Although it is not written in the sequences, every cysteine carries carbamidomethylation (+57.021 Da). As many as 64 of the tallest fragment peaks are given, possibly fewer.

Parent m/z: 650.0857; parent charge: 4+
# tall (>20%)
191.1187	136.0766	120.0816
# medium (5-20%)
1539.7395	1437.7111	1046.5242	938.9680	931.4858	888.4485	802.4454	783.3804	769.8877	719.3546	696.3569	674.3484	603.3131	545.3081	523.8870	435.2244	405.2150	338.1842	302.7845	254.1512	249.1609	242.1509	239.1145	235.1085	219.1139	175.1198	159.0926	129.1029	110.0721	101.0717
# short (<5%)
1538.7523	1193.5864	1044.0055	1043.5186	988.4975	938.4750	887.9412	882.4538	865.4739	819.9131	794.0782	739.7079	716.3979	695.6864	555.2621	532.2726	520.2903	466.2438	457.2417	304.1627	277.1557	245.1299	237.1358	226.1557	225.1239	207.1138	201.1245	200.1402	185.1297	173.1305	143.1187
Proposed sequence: FAYIQVTHVTPFFDEKELQER
P(correct): 0.99
Alternative assignments: none in contention
Modifications: none | Elemental formula: C121H177N29O35 | Theoretical neutral mass: 2596.2962 Da | Precursor mass error: +6.7 ppm | Matched intensity: 73% | Bonds covered: 13 of 20 | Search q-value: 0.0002 | Neutral mass: 2596.314 Da
Ion assignments: 175.1198 = y1; 304.1627 = y2; 545.3081 = y4; 674.3484 = y5; 802.4454 = y6; 931.4858 = y7; 466.2438 = y7^2; 1046.5242 = y8; 1193.5864 = y9; 1437.7111 = y11; 719.3546 = y11^2; 1538.7523 = y12; 769.8877 = y12^2; 887.9412 = y14^2; 938.4750 = y15^2; 219.1139 = b2; 457.2417 = y7-H2O^2; 1043.5186 = y17-NH3^2; 191.1187 = a2; 173.1305 = VT-CO internal; 201.1245 = VT internal; 207.1138 = AY-CO internal; 235.1085 = AY internal; 237.1358 = HV internal; 239.1145 = TH internal; 242.1509 = IQ internal; 245.1299 = PF internal; 249.1609 = YI-CO internal; 277.1557 = YI internal; 338.1842 = VTH internal; 405.2150 = YIQ internal; 101.0717 = imm. Q; 110.0721 = imm. H; 120.0816 = imm. F; 136.0766 = imm. Y; 888.4485 = y14^2 iso1

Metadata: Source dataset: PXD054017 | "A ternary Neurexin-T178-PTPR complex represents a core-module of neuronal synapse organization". Species listed for the study: Mus musculus and Rattus norvegicus. Protein digestion was performed with trypsin. Fragmented using HCD.